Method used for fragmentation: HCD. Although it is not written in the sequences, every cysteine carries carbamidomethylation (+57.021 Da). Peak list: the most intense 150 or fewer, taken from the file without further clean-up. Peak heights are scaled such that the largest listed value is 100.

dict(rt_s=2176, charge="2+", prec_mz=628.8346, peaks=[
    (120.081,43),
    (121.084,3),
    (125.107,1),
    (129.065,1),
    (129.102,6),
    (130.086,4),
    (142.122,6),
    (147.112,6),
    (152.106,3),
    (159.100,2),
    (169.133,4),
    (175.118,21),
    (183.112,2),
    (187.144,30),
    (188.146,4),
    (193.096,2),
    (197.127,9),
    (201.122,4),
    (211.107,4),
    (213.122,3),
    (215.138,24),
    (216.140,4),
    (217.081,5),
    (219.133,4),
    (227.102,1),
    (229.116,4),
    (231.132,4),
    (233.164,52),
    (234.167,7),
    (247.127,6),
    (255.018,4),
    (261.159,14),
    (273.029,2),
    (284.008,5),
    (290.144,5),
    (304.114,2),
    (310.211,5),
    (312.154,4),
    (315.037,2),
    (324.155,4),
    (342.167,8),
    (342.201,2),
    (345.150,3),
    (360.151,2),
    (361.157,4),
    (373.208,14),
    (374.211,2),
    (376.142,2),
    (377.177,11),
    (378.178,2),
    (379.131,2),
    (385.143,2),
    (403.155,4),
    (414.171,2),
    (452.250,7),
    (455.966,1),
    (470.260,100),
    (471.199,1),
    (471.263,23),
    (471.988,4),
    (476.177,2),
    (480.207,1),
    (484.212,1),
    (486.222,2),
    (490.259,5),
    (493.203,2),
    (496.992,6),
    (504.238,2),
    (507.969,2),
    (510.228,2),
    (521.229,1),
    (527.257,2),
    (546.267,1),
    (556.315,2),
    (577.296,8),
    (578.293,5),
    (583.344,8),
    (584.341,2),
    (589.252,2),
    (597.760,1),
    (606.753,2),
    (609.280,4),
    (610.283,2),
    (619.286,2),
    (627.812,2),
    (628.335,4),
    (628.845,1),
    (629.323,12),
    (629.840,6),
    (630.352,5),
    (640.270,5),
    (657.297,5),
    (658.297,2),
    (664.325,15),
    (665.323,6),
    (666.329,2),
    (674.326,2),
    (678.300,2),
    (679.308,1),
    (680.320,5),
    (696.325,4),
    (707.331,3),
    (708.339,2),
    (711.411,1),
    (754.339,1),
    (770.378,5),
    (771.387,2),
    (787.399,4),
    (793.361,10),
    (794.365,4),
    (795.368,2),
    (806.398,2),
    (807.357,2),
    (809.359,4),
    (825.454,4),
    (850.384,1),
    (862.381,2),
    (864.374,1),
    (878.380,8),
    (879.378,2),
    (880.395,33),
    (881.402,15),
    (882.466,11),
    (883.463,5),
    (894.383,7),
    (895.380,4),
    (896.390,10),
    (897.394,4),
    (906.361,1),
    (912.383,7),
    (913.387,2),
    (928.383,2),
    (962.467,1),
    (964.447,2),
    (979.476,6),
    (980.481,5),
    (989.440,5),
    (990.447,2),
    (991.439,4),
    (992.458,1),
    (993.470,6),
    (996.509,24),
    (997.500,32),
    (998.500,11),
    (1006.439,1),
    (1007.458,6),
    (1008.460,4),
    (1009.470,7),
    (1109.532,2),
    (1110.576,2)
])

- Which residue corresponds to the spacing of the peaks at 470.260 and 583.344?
  Measured gap 113.084 versus residue mass 113.084: a match to leucine or isoleucine (L/I).

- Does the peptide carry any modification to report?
  No, nothing to report.

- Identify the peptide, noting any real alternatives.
  FLNGNQLPPEK
Confidence: 0.99

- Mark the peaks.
  470.260 [y4] | 233.164 [a2] | 120.081 [Imm-F] | 996.509 [y9] | 471.263 [y4 13C] | 261.159 [b2] | 373.208 [y3] | 882.466 [y8] | 583.344 [y5] | 452.250 [y4-H2O] | 234.167 [a2 13C] | 979.476 [y9-NH3] | 129.102 [y1-H2O] | 147.112 [y1] | 883.463 [y8 13C] | 980.481 [y9-NH3 13C] | 770.378 [b7-NH3] | 657.297 [b6-NH3] | 324.155 [internal PPE] | 130.086 [y1-NH3] | 121.084 [Imm-F 13C] | 414.171 [internal NGNQ] | 674.326 [b6] | 658.297 [b6-NH3 13C] | 374.211 [y3 13C] | 771.387 [b7-NH3 13C] | 227.102 [internal PE] | 546.267 [b5]

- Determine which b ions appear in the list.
  b2, b5 and b6.

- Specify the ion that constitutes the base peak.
  At m/z 470.260 the ion is y4, which denotes the last 4 residues (PPEK), charge 1+.